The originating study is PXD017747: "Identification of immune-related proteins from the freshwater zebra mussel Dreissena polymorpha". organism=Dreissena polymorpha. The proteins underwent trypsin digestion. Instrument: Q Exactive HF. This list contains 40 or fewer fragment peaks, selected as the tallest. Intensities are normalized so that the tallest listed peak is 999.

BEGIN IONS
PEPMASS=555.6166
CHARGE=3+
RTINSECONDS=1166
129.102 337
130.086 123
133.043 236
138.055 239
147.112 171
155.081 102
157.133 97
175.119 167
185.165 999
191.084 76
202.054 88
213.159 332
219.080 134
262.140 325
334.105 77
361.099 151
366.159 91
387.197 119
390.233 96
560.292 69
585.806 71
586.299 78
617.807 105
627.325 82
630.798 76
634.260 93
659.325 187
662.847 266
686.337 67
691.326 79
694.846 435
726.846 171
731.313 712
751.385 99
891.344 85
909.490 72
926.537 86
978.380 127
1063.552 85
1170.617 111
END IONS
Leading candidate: VLAM(ox)DESM(ox)RPIKDK
Confidence in the match: 99%
Mods: oxidation on M4 and oxidation on M8; Calculated mass: 1663.8273 Da; Precursor error: +0.4 ppm; Explained intensity: 53%; Bond coverage: 7 of 13; Order not fixed by the main ion series: V1-L2, E6-I11
Fragment matches:
147.112: y1
262.140: y2
390.233: y3
560.292: y9++
617.807: y10++
691.326: y11++
726.846: y12++
213.159: b2
129.102: y1-H2O
130.086: y1-NH3
926.537: y8-CH4SO
1170.617: y10-CH4SO
585.806: y10-CH4SO++
659.325: y11-CH4SO++
694.846: y12-CH4SO++
185.165: a2
334.105: internal AM(ox)D